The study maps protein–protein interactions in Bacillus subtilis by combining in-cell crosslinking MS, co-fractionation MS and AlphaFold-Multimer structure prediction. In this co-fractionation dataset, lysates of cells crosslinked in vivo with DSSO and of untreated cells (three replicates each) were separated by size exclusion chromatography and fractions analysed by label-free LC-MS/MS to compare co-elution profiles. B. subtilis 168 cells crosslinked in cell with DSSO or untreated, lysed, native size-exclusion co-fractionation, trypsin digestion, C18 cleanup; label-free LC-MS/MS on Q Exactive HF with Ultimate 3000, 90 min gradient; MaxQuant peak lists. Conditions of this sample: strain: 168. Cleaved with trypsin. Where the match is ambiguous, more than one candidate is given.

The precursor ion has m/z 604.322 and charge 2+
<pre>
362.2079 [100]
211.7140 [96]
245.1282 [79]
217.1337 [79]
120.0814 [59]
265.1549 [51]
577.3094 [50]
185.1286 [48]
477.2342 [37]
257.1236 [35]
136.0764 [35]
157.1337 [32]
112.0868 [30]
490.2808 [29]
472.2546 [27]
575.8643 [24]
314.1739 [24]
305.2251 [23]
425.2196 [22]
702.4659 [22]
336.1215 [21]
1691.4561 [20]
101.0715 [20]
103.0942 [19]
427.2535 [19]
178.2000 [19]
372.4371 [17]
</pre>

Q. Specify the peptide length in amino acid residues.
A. 10 residues in total.

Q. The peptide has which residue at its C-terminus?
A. The residue is valine (V).

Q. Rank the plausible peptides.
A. LAEYIQQPFV
Posterior probability: 99%

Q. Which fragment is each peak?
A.
  265.1549 y2
  362.2079 y3
  185.1286 b2
  314.1739 b3
  477.2342 b4
  472.2546 y4-18
  157.1337 a2
  101.0715 immonium Q
  120.0814 immonium F
  136.0764 immonium Y

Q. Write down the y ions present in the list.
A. y2 and y3.